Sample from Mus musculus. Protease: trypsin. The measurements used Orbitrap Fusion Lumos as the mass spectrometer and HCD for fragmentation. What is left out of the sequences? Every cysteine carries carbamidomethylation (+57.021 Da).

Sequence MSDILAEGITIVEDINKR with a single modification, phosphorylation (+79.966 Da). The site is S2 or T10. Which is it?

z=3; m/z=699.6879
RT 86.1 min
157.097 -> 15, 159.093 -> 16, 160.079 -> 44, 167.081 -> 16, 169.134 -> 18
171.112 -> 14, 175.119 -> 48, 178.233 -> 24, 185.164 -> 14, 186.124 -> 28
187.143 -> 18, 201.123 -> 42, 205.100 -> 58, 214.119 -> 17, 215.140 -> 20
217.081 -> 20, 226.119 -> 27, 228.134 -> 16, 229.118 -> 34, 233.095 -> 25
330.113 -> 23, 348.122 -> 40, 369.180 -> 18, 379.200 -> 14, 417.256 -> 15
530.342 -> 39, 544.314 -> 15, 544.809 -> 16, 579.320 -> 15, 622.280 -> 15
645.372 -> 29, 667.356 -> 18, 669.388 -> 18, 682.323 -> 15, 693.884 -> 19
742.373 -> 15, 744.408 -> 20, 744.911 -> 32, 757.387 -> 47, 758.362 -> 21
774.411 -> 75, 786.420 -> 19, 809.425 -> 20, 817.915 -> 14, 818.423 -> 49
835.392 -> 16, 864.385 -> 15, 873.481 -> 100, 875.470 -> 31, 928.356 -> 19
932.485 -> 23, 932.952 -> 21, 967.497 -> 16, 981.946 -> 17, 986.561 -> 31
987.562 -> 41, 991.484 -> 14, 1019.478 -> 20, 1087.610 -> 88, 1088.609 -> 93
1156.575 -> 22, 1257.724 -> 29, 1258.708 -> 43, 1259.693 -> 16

The modification lies on S2, hence MS[+79.9663]DILAEGITIVEDINKR. Checked against y12^2 at 693.884, y9 at 1087.610 and y11 at 1257.724: S2 fits, no fit for T10.

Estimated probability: 90%
Interpreted peaks: 873.481 (y7), 1088.609 (y9 iso1), 1087.610 (y9), 774.411 (y6), 175.119 (y1), 757.387 (y6-NH3), 530.342 (y4), 986.561 (y8), 645.372 (y5), 1257.724 (y11), 693.884 (y12^2), 417.256 (y3), 544.314 (y9^2), 379.200 (y6-NH3^2)